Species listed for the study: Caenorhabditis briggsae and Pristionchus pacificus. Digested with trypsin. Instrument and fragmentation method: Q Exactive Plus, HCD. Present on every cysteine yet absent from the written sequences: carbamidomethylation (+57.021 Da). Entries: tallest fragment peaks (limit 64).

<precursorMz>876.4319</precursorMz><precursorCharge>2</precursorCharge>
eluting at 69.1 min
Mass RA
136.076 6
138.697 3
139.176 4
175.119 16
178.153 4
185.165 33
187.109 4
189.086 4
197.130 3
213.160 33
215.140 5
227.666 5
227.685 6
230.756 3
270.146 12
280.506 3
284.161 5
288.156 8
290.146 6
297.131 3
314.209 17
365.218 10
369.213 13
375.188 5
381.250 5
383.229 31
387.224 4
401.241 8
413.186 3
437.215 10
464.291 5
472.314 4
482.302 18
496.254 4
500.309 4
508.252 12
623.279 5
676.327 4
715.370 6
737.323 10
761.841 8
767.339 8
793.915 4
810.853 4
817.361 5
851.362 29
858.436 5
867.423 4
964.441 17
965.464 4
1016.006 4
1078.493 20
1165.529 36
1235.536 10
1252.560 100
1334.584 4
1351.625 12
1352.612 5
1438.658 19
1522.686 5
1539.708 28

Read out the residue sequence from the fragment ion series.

For precursor m/z 876.4319 and charge 2+: neutral mass 1750.849 Da.

y series from the C-terminal end, starting value H2O + H+ (19.018):
y1 175.119: +156.101 = R
y2 290.146: +115.027 = D
y3 437.215: +147.069 = F
y4 508.252: +71.037 = A
y5 623.279: +115.027 = D
y6 737.323: +114.044 = N
y7 851.362: +114.039 = N
y8 964.441: +113.079 = L/I
y9 1078.493: +114.052 = N
y10 1165.529: +87.036 = S
y11 1252.560: +87.031 = S
y12 1351.625: +99.065 = V
y13 1438.658: +87.033 = S
y14 1539.708: +101.050 = T
Taking the last y ion from MH+ leaves 212.15 = a gap (could be L/I + V, in either order)

With a proton (1.007) as the starting point, the b ladder from the N-terminus reads:
b2 213.160: +212.153 = a gap (could be L/I + V, in either order)
b3 314.209: +101.049 = T
b4 401.241: +87.032 = S
b5 500.309: +99.068 = V

Together the steps give <gap 212.153>TSVSSNLNNDAFDR, with each open stretch written as its mass. Each L may be isoleucine.

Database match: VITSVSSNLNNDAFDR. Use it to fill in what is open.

The gap of 212.153 is VI, calculated 212.152.
The whole peptide comes to 1750.849 Da, against 1750.849 measured.

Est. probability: 0.99
Peak identities:
m/z 175.119: y1 +R
m/z 290.146: y2 +D
m/z 437.215: y3 +F
m/z 508.252: y4 +A
m/z 623.279: y5 +D
m/z 737.323: y6 +N
m/z 851.362: y7 +N
m/z 964.441: y8 +L
m/z 1078.493: y9 +N
m/z 1165.529: y10 +S
m/z 1252.560: y11 +S
m/z 1351.625: y12 +V
m/z 1438.658: y13 +S
m/z 1539.708: y14 +T
m/z 213.160: b2 +VI
m/z 314.209: b3 +T
m/z 401.241: b4 +S
m/z 500.309: b5 +V
m/z 1235.536: y11-NH3
m/z 1522.686: y14-NH3
m/z 761.841: y14-NH3^2
m/z 383.229: b4-H2O
m/z 482.302: b5-H2O
m/z 185.165: a2
m/z 472.314: a5
m/z 867.423: precursor-H2O^2
m/z 187.109: SV internal
m/z 189.086: TS internal
m/z 197.130: IT-H2O internal
m/z 215.140: IT internal
m/z 270.146: TSV-H2O internal
m/z 288.156: TSV internal
m/z 375.188: TSVS internal